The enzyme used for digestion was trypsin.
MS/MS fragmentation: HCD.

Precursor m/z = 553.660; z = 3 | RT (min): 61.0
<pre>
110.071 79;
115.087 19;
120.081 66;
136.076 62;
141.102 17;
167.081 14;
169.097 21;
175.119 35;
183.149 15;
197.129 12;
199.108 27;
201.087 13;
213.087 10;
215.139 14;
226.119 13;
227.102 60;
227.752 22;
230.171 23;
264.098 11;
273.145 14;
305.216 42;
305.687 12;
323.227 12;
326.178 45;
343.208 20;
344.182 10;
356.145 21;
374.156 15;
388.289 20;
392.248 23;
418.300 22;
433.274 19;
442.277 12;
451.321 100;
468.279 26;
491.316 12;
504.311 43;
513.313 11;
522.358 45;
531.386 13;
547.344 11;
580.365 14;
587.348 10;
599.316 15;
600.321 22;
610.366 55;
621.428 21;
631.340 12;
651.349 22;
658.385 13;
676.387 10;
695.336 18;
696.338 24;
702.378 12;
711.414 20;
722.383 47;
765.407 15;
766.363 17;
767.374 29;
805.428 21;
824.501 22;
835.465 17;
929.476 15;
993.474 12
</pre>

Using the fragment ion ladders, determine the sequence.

Converting the precursor at m/z 553.660 (3+) to neutral mass gives 1657.958 Da.

y ions read from the C-terminal end; the starting point is water plus a proton (19.018):
y1 175.119: +156.101 = R
y3 343.208: +168.089 = a gap (could be A + P, in either order)
y4 442.277: +99.069 = V
y5 513.313: +71.036 = A
y6 610.366: +97.053 = P
y7 711.414: +101.048 = T
y8 824.501: +113.087 = L/I
Difference between MH+ and the last y ion: 834.46 = residues left unassigned

For the b series, read from the N-terminus and start from a proton (1.007):
b1 433.274: +432.267 = Q with the terminal +304.21
b2 504.311: +71.037 = A
b3 651.349: +147.038 = M(+15.99)
b4 722.383: +71.034 = A
b5 835.465: +113.082 = L/I

Combined: [+304.2071]-QAM[+15.9949]ALLTPAV(168.089 Da)R. These steps give only the mass of each gap. L = Leu or Ile.

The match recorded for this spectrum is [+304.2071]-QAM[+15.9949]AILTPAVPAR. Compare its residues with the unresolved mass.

The gap of 168.089 is PA, calculated 168.090.
Calculated mass 1657.951 Da; observed 1657.958 Da.

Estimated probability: 0.99
Interpreted peaks:
175.119 → y(1)
343.208 → y(3)
442.277 → y(4)
513.313 → y(5)
610.366 → y(6)
305.687 → y(6)++
711.414 → y(7)
824.501 → y(8)
433.274 → b(1)
504.311 → b(2)
651.349 → b(3)
722.383 → b(4)
835.465 → b(5)
326.178 → y(3)-NH3
587.348 → b(3)-CH4SO
658.385 → b(4)-CH4SO
305.216 → intact tag